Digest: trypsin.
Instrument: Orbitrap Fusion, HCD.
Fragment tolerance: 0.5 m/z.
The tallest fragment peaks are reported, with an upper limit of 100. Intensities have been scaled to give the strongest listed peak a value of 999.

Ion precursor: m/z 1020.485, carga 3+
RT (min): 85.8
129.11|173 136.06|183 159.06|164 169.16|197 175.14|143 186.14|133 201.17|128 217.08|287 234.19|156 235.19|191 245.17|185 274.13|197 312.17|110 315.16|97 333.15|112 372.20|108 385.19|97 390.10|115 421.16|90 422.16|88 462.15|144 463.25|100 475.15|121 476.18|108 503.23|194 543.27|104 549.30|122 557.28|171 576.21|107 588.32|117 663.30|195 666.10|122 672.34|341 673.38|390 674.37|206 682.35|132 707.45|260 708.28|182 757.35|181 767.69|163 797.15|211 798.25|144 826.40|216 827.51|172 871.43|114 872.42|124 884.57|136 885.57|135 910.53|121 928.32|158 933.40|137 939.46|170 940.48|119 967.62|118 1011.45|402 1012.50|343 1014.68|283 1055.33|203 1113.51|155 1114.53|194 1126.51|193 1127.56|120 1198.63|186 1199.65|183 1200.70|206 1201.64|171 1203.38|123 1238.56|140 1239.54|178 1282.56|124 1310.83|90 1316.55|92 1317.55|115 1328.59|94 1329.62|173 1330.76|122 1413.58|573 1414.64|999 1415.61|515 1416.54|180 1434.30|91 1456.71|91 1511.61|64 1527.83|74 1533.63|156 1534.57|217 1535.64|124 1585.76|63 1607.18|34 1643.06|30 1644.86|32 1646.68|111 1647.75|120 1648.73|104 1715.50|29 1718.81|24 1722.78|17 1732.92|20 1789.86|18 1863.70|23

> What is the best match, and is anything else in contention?
GTQDARELGNAFSADIPDFDLYSSNTVR (confidence 99%)

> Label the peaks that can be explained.
immonium Y: 136.06
b(2): 159.06
y(1): 175.14
y(4)(2+): 245.17
y(2): 274.13
b(6)(2+): 315.16
b(4)-NH3: 385.19
b(11)(2+): 557.28
y(5): 576.21
y(6): 663.30
y(12)(2+): 707.45
b(15)(2+): 767.69
y(7): 826.40
b(8): 871.43
b(17)(2+): 872.42
b(9): 928.32
y(8): 939.46
y(8) M+1: 940.48
precursor-H2O(3+): 1014.68
b(11): 1113.51
y(11): 1316.55
y(24)(2+) or b(13)-H2O: 1329.62
y(12): 1413.58
b(27)-H2O(2+): 1434.30
b(15): 1533.63
b(16): 1646.68
b(16) M+1: 1647.75

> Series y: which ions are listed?
y1, y2, y4, y5, y6, y7, y8, y11 and y12.

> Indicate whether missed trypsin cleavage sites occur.
1 in total, after R6.